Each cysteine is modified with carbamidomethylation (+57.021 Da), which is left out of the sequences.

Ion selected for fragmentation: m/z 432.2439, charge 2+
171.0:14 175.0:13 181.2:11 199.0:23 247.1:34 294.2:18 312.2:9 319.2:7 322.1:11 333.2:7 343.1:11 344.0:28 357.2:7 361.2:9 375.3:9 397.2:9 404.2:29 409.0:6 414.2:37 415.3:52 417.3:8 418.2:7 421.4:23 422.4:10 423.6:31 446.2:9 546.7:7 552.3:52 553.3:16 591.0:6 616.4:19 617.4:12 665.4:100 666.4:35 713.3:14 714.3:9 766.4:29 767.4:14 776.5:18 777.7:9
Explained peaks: 171.0 a(2) | 175.0 y(1) | 181.2 b(2)-H2O | 199.0 b(2) | 294.2 b(3)-H2O | 312.2 b(3) | 322.1 y(2) | 333.2 y(5)++ | 404.2 y(3)-NH3 | 421.4 y(3) | 423.6 p-H2O++ | 552.3 y(4) | 553.3 y(4) 13C | 665.4 y(5) | 666.4 y(5) 13C | 766.4 y(6) | 767.4 y(6) 13C
Hits:
- PTLMVFR | high, 99%
Mods: none | Error: -0.3 ppm | Intensity explained: 56% | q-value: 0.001 | Neutral mass: 862.473 Da

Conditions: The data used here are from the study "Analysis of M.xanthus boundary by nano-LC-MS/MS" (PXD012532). Source species: Myxococcus xanthus DK 1622. The sample: strain: DK1622; material: colony cells from interaction zone; medium: CTT agar (1.5%); pairing: wild type with wild type (non-boundary); genotype: wild type. The digest was prepared with trypsin. Acquisition details: instrument LTQ Orbitrap Velos, fragmentation CID. Fragments were measured at unit resolution, so match them within 0.5 m/z.